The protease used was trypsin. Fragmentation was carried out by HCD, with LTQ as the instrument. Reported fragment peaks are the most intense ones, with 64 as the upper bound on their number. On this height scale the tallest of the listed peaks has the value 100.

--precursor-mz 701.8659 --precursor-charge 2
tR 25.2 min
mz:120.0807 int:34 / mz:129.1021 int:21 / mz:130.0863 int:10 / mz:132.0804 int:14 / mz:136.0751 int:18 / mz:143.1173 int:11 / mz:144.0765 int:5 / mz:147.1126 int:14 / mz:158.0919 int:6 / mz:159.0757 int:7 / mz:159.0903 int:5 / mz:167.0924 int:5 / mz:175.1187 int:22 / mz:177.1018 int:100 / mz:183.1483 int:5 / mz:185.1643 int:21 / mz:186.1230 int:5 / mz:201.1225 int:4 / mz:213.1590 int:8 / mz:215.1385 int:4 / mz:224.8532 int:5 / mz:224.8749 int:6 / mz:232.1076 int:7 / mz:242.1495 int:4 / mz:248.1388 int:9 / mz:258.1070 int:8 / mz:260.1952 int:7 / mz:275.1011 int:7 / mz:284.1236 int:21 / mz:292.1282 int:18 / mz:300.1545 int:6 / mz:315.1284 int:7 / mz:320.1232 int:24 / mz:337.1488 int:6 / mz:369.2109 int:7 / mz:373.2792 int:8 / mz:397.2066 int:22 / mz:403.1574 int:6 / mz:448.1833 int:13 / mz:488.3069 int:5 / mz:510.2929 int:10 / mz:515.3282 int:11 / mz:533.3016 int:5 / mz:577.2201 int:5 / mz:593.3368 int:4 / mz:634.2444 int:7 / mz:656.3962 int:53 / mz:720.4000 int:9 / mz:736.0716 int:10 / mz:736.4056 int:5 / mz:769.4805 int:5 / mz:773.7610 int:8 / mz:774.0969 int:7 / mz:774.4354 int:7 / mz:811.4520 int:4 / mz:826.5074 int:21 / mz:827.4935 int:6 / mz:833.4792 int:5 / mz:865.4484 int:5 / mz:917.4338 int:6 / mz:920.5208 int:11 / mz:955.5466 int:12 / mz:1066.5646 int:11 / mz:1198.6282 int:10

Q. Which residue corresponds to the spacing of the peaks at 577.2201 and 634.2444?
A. Gap 57.0243: glycine (G), residue mass 57.0215.

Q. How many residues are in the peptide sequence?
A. Its length is 12 residues.

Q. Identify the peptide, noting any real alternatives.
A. (+57.02)-FDQEGLPADLIK (prob. 85%)

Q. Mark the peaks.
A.
  120.0807 Imm-F
  129.1021 y1-H2O
  130.0863 y1-NH3
  147.1126 y1
  177.1018 a1
  258.1070 internal QE
  260.1952 y2
  284.1236 internal PAD
  292.1282 a2
  300.1545 internal EGL
  315.1284 internal QEG
  320.1232 b2
  373.2792 y3
  397.2066 internal EGLP
  448.1833 b3
  488.3069 y4
  510.2929 internal PADLI
  533.3016 y10-H2O²⁺
  577.2201 b4
  634.2444 b5
  656.3962 y6
  769.4805 y7
  826.5074 y8
  955.5466 y9
  1198.6282 y11

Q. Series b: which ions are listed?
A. b2, b3, b4 and b5.

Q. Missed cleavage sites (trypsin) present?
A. Zero missed sites.

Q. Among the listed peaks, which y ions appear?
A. y1, y2, y3, y4, y6, y7, y8, y9 and y11.

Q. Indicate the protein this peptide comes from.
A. Lipoxygenase 2, chloroplastic (LOX2, P38418), residues 632 to 643; the same sequence is also encoded elsewhere (other genes: 3).